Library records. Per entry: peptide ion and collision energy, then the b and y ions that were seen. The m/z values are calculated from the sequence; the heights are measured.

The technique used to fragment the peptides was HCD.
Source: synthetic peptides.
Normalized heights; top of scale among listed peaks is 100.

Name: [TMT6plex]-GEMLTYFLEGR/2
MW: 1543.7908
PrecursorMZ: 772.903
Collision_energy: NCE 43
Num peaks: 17
175.119 54 y1
232.140 100 y2
287.192 20 b1
361.183 12 y3
416.234 72 b2
474.267 9 y4
547.275 68 b3
621.336 14 y5
660.359 55 b4
761.406 76 b5
784.399 11 y6
885.446 13 y7
924.470 44 b6
998.531 9 y8
1071.538 22 b7
1129.571 13 y9
1370.686 7 b10

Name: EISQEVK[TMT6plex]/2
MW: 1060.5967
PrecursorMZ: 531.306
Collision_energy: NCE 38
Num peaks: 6
243.134 13 b2
376.276 100 y1
475.344 83 y2
604.387 69 y3
732.445 11 y4
819.477 35 y5

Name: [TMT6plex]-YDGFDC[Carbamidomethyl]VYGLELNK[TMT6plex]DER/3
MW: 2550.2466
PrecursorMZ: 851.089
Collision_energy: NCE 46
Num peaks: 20
175.119 65 y1
304.162 100 y2
393.234 24 b1
419.188 5 y3
502.290 2 y6^2
508.260 63 b2
565.282 52 b3
712.350 27 b4
776.446 2 y4
827.377 87 b5
890.489 4 y5
987.408 25 b6
1003.573 7 y6
1086.476 6 b7
1132.616 3 y7
1245.700 1 y8
1249.540 2 b8
1302.721 6 y9
1306.561 3 b9
1465.785 4 y10

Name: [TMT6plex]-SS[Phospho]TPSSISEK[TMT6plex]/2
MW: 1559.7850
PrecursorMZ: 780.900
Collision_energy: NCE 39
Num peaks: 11
317.202 68 b1
376.276 100 y1
484.201 10 b2
505.318 30 y2
585.248 3 b3
592.350 85 y3
705.434 20 y4
792.466 18 y5
879.498 14 y6
976.551 75 y7
1077.599 15 y8

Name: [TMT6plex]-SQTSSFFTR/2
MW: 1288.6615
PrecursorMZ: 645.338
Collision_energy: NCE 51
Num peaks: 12
175.119 100 y1
276.167 14 y2
317.202 57 b1
423.235 6 y3
445.261 59 b2
546.308 43 b3
570.303 4 y4
633.341 45 b4
657.336 4 y5
720.373 22 b5
744.367 3 y6
867.441 1 b6

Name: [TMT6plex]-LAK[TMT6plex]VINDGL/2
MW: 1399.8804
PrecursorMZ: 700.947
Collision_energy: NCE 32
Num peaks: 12
343.254 8 b1
414.291 3 b2
418.193 1 y4
435.812 12 b4^2
492.355 19 b5^2
549.376 13 b6^2
606.889 100 b7^2
635.400 12 b8^2
771.549 1 b3
870.618 1 b4
987.604 1 y7
1058.641 4 y8

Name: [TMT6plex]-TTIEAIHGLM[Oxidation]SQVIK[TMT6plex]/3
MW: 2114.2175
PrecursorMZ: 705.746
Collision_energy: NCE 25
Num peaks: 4
376.276 100 y1
489.360 100 y2
656.860 100 b10^2
813.940 100 b13^2